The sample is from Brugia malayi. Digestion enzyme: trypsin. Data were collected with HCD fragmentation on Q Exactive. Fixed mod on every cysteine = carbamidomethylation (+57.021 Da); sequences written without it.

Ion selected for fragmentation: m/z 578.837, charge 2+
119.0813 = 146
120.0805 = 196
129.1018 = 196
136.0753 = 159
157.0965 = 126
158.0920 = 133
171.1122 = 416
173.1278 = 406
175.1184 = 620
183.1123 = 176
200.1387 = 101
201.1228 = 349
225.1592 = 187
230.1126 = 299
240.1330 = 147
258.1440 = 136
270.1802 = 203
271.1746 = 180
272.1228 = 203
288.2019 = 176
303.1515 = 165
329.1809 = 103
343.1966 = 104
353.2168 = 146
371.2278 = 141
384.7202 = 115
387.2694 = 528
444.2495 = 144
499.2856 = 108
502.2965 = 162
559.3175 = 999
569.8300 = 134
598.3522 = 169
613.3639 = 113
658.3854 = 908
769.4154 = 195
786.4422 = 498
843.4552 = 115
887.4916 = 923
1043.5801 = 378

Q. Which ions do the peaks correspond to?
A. y1 (175.1184); y2 (288.2019); y3 (387.2694); y4 (502.2965); y5 (559.3175); y6 (658.3854); y7 (786.4422); y8 (887.4916); y8^2 (444.2495); y10 (1043.5801); b2 (171.1122); b3 (270.1802); b4 (371.2278); b5 (499.2856); b6 (598.3522); y1-NH3 (158.0920); y2-NH3 (271.1746); y7-NH3 (769.4154); y7-H2O^2 (384.7202); b4-H2O (353.2168); precursor-H2O^2 (569.8300); int. GV-CO (129.1018); int. GV (157.0965); int. VT-CO (173.1278); int. VT-H2O (183.1123); int. VT (201.1228); int. TQ (230.1126); int. GVT-H2O (240.1330); int. GVT (258.1440); int. VGD (272.1228); int. VTQ (329.1809)

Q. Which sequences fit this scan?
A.
1. IGVTQVGDVLR, 0.99

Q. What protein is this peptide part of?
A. BMA-MLC-5 (bma-mlc-5, A0A0K0JK73), residues 30 to 40.